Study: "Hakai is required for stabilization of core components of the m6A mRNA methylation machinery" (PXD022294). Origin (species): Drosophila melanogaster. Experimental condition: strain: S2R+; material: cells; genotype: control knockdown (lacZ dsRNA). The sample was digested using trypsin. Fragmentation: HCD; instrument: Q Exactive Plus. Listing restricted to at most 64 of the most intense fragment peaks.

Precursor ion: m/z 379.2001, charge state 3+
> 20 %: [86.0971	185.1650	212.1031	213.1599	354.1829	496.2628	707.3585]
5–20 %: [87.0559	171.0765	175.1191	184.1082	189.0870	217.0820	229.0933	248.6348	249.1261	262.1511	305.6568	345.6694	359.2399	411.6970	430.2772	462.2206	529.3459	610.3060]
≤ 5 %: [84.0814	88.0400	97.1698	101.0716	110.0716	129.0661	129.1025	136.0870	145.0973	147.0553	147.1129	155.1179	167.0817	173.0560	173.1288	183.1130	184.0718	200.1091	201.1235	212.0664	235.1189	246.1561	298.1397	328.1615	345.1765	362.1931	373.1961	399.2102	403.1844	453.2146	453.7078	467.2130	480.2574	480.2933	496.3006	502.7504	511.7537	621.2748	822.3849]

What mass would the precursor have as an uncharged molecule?
1134.578 Da, where the mass equals 3 times (m/z − 1.00728).

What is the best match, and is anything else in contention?
LVTDPNPHSR
Certainty: very high, 99%
Other candidates: none close

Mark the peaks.
- y1, 175.1191
- y2, 262.1511
- y3, 399.2102
- y3 2+, 200.1091
- y4, 496.2628
- y4 2+, 248.6348
- y5, 610.3060
- y5 2+, 305.6568
- y6, 707.3585
- y6 2+, 354.1829
- y7, 822.3849
- y7 2+, 411.6970
- y8 2+, 462.2206
- y9 2+, 511.7537
- b2, 213.1599
- y6-H2O 2+, 345.1765
- y6-NH3 2+, 345.6694
- y7-NH3 2+, 403.1844
- y8-H2O 2+, 453.2146
- y8-NH3 2+, 453.7078
- y9-H2O 2+, 502.7504
- a2, 185.1650
- precursor-H2O 3+, 373.1961
- int(VT-CO), 173.1288
- int(VT-H2O), 183.1130
- int(PN-CO), 184.1082
- int(TD-CO), 189.0870
- int(VT), 201.1235
- int(PN), 212.1031
- int(TD), 217.0820
- int(PH), 235.1189
- imm L/I, 86.0971
- imm N, 87.0559
- imm D, 88.0400
- imm H, 110.0716